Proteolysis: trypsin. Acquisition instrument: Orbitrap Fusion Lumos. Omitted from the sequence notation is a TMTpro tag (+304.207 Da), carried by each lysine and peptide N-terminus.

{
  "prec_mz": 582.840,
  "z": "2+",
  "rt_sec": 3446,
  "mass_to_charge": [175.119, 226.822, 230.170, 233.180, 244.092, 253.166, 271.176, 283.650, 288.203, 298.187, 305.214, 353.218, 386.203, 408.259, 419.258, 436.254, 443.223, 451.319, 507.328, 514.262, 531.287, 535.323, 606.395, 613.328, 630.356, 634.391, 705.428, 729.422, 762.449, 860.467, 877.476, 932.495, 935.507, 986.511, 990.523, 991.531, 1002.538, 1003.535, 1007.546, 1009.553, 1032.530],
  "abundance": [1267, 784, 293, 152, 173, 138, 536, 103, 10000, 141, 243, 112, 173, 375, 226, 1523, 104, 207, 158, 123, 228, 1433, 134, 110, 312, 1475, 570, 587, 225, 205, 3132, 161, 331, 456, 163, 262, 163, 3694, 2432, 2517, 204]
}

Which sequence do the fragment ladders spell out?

Precursor (2+) at m/z 582.840: neutral mass 1163.665 Da.

y ladder (C-terminus first), start = water + proton (19.018):
y1 175.119: +156.101 = R
y2 288.203: +113.084 = L/I
y? 531.287: +243.084 = possibly D + Q, or E + N, or G + W
y? 630.356: +99.069 = V
y? 729.422: +99.066 = V
How far from the last y ion to MH+? 435.25 = M with the terminal +304.21

We read the b series from the N-terminus, starting from a proton (1.007):
b1 436.254: +435.247 = M with the terminal +304.21
b2 535.323: +99.069 = V
b3 634.391: +99.068 = V
b4 705.428: +71.037 = A
b5 762.449: +57.021 = G
b6 877.476: +115.027 = D
The whole peptide (MH+ - H2O) lies 269.19 above the last b ion, matching possibly L/I + R

Result: MVVAGDLR, 1163.666 Da (calculated). These steps cannot tell L from I.

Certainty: 0.99
Annotated peaks:
175.12 y1
244.09 internal AGD
271.18 y2-17
288.20 y2
305.21 intact tag
386.20 y3-17
408.26 a1
436.25 b1
443.22 y4-17
507.33 a2
514.26 y5-17
531.29 y5
535.32 b2
606.40 a3
613.33 y6-17
630.36 y6
634.39 b3
705.43 b4
729.42 y7
762.45 b5
877.48 b6